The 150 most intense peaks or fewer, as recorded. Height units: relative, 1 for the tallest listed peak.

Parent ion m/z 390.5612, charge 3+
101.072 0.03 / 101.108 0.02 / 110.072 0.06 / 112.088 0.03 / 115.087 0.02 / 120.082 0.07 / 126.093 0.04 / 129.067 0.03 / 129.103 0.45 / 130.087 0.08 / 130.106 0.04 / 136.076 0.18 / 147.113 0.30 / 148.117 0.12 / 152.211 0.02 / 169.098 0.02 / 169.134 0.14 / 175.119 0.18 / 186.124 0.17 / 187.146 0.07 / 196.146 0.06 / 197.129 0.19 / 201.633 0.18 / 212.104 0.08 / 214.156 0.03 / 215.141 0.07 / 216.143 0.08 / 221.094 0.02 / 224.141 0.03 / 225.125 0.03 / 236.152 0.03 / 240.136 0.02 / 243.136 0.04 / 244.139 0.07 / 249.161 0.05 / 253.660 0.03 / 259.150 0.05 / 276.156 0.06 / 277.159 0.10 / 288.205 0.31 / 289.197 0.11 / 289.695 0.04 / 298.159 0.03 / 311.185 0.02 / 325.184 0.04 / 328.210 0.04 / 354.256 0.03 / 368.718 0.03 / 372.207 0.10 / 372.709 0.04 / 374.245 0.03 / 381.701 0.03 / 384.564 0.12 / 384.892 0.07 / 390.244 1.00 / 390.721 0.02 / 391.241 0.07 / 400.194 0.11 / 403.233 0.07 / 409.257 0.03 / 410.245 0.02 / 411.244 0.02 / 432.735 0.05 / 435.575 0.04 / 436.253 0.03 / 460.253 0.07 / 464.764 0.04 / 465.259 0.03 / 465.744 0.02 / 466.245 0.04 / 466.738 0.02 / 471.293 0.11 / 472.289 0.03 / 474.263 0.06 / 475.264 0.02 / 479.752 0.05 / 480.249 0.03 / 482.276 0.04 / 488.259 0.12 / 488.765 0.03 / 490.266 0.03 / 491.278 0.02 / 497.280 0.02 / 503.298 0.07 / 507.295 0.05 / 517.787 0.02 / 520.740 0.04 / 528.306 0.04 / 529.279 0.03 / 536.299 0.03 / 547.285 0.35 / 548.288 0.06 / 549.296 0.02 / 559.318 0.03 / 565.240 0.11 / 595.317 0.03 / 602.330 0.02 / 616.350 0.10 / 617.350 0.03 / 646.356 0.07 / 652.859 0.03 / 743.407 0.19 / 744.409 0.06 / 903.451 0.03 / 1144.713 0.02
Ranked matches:
  QLGKPVGSDLR: 99%
Modified residues: none
Explained intensity: 26%
Bonds covered: 9 of 10
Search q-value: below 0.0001
Observed mass: 1168.662 Da
Ions assigned:
101.072,a1
101.108,imm(K)
112.088,imm(R-NH3)
175.119,y1
214.156,a2
224.141,b2-H2O
225.125,b2-NH3
253.660,b5-H2O 2+
288.205,y2
372.207,y7 2+
372.709,y7 2+ 13C
384.564,prec-H2O 3+
384.892,prec-NH3 3+
403.233,y3
409.257,b4-H2O
410.245,b4-NH3
432.735,b9-H2O 2+
436.253,y8 2+
464.764,y9 2+
490.266,y4
507.295,b5-NH3
529.279,y5-H2O
547.285,y5
548.288,y5 13C
549.296,y5 13C2
646.356,y6
743.407,y7
744.409,y7 13C

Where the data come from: The material is from Desulfofundulus sp. TPOSR. The sample: strain: TPOSR (DSM 110707); genome: GCF_011393055.1; material: cells; treatment: lactate (20 mM) as electron donor; time: mid-exponential phase. For digestion, trypsin was used. The mass spectrometer used was Orbitrap Exploris 480, with HCD as the fragmentation method.